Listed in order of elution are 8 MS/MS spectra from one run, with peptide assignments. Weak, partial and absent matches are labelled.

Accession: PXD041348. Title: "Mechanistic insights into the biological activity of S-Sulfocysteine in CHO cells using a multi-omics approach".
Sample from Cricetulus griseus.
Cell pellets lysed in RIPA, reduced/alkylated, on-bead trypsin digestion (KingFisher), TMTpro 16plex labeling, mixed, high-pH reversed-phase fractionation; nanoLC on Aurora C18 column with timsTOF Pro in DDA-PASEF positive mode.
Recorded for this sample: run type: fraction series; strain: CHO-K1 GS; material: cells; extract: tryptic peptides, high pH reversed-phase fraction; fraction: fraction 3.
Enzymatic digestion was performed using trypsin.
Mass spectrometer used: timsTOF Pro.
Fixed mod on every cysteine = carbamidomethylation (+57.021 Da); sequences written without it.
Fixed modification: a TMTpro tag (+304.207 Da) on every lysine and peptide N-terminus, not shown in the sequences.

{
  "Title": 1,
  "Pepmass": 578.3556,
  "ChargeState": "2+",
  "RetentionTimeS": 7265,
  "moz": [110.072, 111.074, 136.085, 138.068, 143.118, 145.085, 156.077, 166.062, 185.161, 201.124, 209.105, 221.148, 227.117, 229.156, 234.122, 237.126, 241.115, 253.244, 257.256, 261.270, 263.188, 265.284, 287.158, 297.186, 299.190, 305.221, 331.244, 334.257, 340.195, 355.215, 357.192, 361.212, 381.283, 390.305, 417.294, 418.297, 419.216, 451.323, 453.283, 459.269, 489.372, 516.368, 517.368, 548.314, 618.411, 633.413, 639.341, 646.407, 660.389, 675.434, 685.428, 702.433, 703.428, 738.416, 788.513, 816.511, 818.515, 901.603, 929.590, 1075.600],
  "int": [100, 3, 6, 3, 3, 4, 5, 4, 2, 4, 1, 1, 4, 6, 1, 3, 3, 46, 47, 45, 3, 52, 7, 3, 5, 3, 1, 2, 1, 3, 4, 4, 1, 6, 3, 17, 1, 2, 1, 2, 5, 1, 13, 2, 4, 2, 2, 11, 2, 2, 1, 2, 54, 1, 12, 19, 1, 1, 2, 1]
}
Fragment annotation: y2 +HA = 227.117 | y3 +L = 340.195 | y4 +I = 453.283 | y6 +EG = 639.341 | y7 +V = 738.416 | b1 +L = 418.297 | b2 +V = 517.368 | b3 +E = 646.407 | b4 +G = 703.428 | b5 +I = 816.511 | b6 +L = 929.590 | b4-H2O = 685.428 | a1 = 390.305 | a2 = 489.372 | a3 = 618.411 | a4 = 675.434 | a5 = 788.513 | a6 = 901.603 | imm H = 110.072 | imm H 13C = 111.074
Candidate peptides: {"LVEGILHA": "98%"}
PTMs: only the fixed ones; Calculated mass: 1154.6984 Da; Bonds covered: 6 of 7; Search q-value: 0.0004; Precursor neutral mass: 1154.697 Da; Peptide ends: one end was not made by the enzyme

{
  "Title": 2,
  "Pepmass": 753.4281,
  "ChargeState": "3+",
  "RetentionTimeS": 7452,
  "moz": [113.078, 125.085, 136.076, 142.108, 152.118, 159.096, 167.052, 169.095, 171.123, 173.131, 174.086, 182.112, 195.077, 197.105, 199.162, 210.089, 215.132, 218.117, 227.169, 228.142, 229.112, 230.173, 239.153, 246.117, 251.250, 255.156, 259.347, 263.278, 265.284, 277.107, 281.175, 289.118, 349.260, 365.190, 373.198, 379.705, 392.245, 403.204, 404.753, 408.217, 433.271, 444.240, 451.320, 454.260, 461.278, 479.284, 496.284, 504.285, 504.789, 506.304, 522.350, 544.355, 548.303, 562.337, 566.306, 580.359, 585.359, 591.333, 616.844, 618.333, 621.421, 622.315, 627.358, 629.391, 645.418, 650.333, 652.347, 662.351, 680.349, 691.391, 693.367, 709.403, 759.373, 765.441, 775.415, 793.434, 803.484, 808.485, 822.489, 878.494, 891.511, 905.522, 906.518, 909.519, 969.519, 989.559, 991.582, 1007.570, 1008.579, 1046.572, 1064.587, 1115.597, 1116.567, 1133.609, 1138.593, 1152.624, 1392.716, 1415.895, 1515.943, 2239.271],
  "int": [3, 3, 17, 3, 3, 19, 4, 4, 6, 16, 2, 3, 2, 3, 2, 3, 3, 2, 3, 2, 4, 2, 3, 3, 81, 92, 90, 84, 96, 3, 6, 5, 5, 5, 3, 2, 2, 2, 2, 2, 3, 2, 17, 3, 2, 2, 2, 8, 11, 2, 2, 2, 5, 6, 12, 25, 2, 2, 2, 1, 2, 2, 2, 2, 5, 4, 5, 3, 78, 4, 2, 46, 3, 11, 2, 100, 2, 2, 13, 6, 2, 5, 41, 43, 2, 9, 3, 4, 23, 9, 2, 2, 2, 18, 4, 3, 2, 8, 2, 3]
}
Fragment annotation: y1 +K = 451.320 | y2 +E = 580.359 | y3 +E = 709.403 | y4 +I = 822.489 | y5 +S = 909.519 | y6 +V = 1008.579 | y6^2 = 504.789 | b1 +S = 392.245 | b2 +S = 479.284 | b3 +S = 566.306 | b4 +N = 680.349 | b5 +L = 793.434 | b6 +I = 906.518 | b7 +T = 1007.570 | b8 +G = 1064.587 | y3-H2O = 691.391 | y5-H2O = 891.511 | y6-NH3^2 = 496.284 | b3-H2O = 548.303 | b4-H2O = 662.351 | b5-H2O = 775.415 | b7-H2O = 989.559 | b8-H2O = 1046.572 | b9-H2O = 1133.609 | a5 = 765.441
Candidate peptides: {"SSSNLITGSVVSIEEK": "99%"}
PTMs: only the fixed ones; Calculated mass: 2257.2662 Da; Bonds covered: 14 of 15; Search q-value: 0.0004; Precursor neutral mass: 2257.262 Da; Peptide ends: one end was not made by the enzyme

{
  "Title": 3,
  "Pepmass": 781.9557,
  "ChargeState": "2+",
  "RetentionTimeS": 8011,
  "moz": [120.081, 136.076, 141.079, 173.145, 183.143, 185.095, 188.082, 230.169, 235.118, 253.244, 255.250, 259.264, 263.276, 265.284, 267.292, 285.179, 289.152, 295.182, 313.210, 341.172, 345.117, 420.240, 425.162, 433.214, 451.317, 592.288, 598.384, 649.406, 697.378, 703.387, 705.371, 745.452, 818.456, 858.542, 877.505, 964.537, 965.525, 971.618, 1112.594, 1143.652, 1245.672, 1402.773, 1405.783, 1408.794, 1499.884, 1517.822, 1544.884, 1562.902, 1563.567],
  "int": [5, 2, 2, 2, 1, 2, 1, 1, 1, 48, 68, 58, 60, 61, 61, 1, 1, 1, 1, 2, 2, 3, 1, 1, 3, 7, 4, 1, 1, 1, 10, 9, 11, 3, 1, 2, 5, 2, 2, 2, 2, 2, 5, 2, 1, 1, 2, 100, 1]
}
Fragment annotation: y1 +K = 451.317 | y2 +F = 598.384 | y3 +F = 745.452 | y4 +I = 858.542 | y5 +I = 971.618 | y7 +GD = 1143.652 | b1 +D = 420.240 | b3 +GD = 592.288 | b4 +I = 705.371 | b5 +I = 818.456 | b6 +F = 965.525 | b7 +F = 1112.594 | parent = 1562.902 | imm F = 120.081
Candidate peptides: {"DGDIIFFK": "80%", "something unlisted": "20%"}
Precursor neutral mass: 1561.897 Da

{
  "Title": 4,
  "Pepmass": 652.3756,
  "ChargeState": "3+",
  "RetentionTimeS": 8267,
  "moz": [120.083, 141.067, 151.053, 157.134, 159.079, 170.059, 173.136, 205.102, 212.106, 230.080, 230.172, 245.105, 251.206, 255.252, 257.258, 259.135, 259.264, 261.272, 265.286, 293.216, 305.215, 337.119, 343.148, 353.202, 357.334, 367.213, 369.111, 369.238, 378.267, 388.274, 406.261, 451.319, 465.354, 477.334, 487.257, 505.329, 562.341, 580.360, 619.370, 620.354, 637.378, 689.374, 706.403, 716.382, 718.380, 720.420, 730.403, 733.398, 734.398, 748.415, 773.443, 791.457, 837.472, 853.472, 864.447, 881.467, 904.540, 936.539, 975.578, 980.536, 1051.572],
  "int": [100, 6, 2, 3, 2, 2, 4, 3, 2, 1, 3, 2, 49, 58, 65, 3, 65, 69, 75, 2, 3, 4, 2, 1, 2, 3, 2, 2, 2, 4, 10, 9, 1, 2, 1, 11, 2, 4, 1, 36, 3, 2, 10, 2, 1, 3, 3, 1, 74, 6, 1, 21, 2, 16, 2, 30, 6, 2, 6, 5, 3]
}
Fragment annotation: none made
Candidate peptides: not identified
Precursor neutral mass: 1954.105 Da

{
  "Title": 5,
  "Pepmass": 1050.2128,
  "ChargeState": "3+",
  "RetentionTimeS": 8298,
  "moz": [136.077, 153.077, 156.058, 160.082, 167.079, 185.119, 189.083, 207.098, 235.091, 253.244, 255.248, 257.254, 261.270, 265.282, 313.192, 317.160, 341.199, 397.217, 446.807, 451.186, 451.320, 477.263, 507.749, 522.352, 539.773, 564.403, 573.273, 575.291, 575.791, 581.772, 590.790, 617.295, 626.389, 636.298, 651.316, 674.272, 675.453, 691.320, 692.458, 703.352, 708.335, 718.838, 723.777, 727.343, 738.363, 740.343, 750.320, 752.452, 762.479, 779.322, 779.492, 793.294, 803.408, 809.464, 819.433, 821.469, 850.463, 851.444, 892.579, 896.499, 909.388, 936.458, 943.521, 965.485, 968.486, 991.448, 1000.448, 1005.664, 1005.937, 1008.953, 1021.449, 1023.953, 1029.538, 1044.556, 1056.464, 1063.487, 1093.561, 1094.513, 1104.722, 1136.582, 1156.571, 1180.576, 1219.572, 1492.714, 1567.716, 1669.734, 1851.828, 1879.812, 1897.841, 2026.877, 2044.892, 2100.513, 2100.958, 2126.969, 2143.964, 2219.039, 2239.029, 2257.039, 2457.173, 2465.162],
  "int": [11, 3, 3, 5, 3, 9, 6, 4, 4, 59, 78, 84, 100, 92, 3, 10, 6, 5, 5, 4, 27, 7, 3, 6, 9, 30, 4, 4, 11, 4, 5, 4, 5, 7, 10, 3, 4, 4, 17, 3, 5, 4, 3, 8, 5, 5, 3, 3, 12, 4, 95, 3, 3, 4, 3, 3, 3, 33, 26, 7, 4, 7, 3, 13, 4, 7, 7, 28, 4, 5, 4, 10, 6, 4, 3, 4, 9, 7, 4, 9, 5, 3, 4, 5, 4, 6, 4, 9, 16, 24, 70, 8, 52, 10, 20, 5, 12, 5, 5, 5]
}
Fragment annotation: y1 +K = 451.320 | y2 +L = 564.403 | y3 +Q = 692.458 | y4 +S = 779.492 | y5 +I = 892.579 | y6 +L = 1005.664 | y7 +V = 1104.722 | b2 +GD = 477.263 | b5 +SSS = 738.363 | b6 +I = 851.444 | b7 +N = 965.485 | b9 +QS = 1180.576 | b14 = 1567.716 | b17 +TDN = 1897.841 | b18 +F = 2044.892 | b19 +V = 2143.964 | b20 +L = 2257.039 | b22 +IS = 2457.173 | y4-NH3 = 762.479 | b17-H2O = 1879.812 | b18-H2O = 2026.877 | b19-NH3 = 2126.969 | b20-H2O = 2239.029
Candidate peptides: {"GDSSSINQSADSGGTDNFVLISQLK": "99%"}
PTMs: only the fixed ones; Calculated mass: 3147.6181 Da; Bonds covered: 14 of 24; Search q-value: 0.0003; Precursor neutral mass: 3147.617 Da; Peptide ends: one end was not made by the enzyme

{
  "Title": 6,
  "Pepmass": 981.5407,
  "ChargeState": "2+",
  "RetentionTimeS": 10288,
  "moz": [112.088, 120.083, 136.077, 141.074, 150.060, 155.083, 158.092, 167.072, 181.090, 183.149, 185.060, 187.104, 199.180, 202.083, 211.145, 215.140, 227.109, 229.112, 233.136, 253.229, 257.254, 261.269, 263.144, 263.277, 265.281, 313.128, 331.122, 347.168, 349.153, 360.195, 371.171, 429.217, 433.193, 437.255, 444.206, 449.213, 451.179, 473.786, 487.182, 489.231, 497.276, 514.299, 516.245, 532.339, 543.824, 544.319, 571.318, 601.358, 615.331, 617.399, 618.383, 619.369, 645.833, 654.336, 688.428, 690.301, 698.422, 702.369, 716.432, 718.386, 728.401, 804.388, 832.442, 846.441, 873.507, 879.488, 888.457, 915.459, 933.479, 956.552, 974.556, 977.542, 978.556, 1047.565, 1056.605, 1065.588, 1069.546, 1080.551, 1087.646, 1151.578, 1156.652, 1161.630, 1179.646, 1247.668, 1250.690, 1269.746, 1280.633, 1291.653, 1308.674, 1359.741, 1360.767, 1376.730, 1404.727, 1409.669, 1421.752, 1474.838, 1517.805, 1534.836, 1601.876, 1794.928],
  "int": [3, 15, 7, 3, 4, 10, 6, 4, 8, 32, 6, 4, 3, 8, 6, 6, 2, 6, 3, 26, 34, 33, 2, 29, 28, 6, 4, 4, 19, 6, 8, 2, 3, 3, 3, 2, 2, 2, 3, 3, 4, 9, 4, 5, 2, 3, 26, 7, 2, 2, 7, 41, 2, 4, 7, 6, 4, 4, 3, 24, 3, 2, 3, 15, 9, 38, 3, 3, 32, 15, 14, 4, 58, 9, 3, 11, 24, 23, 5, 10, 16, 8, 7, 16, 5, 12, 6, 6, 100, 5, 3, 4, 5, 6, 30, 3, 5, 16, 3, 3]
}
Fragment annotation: y1 +M = 150.060 | y2 +I = 263.144 | y3 +P = 360.195 | y4 +E = 489.231 | b3 +QAL = 617.399 | b4 +A = 688.428 | b6 +NA = 873.507 | b7 +T = 974.556 | b8 +L = 1087.646 | b9 +C = 1247.668 | b10 +I = 1360.767 | b7-H2O = 956.552
Candidate peptides: {"QALANATLCIIEPIM": "85%", "something unlisted": "15%"}
PTMs: only the fixed ones; Calculated mass: 1961.0650 Da; Bonds covered: 11 of 14; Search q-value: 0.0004; Precursor neutral mass: 1961.067 Da; Peptide ends: one end was not made by the enzyme

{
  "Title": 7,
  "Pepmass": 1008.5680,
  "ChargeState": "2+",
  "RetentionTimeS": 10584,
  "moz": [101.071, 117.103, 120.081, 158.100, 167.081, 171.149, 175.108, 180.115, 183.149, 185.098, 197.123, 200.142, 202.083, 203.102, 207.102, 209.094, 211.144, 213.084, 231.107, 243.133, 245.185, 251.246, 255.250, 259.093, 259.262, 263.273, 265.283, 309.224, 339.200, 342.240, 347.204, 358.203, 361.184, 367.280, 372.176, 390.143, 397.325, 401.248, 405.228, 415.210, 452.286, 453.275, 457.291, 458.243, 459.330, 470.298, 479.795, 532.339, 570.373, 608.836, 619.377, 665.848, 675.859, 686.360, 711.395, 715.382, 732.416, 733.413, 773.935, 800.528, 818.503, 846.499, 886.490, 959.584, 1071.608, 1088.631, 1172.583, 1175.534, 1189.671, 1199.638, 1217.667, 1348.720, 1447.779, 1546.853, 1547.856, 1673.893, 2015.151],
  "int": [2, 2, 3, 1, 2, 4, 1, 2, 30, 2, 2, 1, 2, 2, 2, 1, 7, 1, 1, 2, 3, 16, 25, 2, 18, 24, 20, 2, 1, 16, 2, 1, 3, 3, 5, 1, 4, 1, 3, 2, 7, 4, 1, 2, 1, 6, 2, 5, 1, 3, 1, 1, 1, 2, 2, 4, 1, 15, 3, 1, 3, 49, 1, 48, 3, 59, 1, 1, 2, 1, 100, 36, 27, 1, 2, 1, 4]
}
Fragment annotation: y2 +LL = 245.185 | y3 +P = 342.240 | y4 +Q = 470.298 | b3 +GGI = 532.339 | b4 +S = 619.377 | b5 +N = 733.413 | b6 +I = 846.499 | b7 +L = 959.584 | b8 +E = 1088.631 | b9 +E = 1217.667 | b10 +M = 1348.720 | b11 +V = 1447.779 | b12 +V = 1546.853 | y4-H2O = 452.286 | y4-NH3 = 453.275 | b2-H2O = 401.248 | b8-NH3 = 1071.608 | b9-H2O = 1199.638 | a6 = 818.503 | a9 = 1189.671 | int(PL-CO) = 183.149 | int(SN) = 202.083 | int(PL) = 211.144 | int(LE) = 243.133 | int(EE) = 259.093 | int(QPL) = 339.200 | int(LEE) = 372.176 | int(MVVQ) = 458.243 | imm Q = 101.071 | b12 13C = 1547.856
Candidate peptides: {"GGISNILEEMVVQPLL": "99%"}
PTMs: only the fixed ones; Calculated mass: 2015.1298 Da; Bonds covered: 12 of 15; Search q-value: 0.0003; Precursor neutral mass: 2015.121 Da; Peptide ends: one end was not made by the enzyme

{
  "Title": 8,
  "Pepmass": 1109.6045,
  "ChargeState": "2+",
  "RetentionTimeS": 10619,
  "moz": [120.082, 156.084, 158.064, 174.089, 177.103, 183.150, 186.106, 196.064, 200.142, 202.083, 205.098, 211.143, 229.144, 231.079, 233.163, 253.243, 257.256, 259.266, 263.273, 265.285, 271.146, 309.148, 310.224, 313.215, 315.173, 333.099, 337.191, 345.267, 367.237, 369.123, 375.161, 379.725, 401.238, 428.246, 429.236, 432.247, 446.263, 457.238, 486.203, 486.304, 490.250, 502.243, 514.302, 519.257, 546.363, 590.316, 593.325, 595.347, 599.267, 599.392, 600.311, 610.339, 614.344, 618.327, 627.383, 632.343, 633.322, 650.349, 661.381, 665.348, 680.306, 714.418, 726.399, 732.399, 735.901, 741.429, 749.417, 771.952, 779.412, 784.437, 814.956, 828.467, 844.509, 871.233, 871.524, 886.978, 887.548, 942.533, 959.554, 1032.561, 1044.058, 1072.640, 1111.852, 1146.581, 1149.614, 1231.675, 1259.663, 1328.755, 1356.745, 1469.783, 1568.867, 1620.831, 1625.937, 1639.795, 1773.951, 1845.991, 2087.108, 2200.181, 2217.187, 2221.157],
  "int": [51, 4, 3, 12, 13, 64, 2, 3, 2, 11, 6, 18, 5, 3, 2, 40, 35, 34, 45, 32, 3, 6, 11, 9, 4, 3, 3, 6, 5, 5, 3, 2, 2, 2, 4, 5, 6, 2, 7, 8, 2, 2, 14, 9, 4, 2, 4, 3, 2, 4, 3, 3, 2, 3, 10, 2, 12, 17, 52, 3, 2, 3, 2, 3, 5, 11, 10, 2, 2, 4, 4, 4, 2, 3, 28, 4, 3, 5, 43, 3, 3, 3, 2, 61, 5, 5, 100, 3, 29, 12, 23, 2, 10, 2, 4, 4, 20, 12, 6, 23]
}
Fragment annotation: y4 = 446.263 | y5 +F = 593.325 | y6 +G = 650.349 | y7 +V = 749.417 | y9 +PL = 959.554 | y10 +I = 1072.640 | b2 +QL = 546.363 | b3 +D = 661.381 | b5 +PL = 871.524 | b7 +CD = 1146.581 | b8 +I = 1259.663 | b10 +PL = 1469.783 | b11 +V = 1568.867 | b16 = 2087.108 | y4-H2O = 428.246 | y4-NH3 = 429.236 | y6-H2O = 632.343 | y6-NH3 = 633.322 | y7-NH3 = 732.399 | y9-NH3 = 942.533 | int(NS-CO) = 174.089 | int(GF-CO) = 177.103 | int(PL-CO) = 183.150 | int(NS) = 202.083 | int(GF) = 205.098 | int(PL) = 211.143 | int(DPLC) = 486.203 | int(PLVGF) = 514.302 | int(PLVGFI) = 627.383 | imm F = 120.082
Candidate peptides: {"QLDPLCDIPLVGFINSL": "98%"}
PTMs: only the fixed ones; Calculated mass: 2217.2040 Da; Bonds covered: 10 of 16; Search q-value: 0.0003; Precursor neutral mass: 2217.194 Da; Peptide ends: one end was not made by the enzyme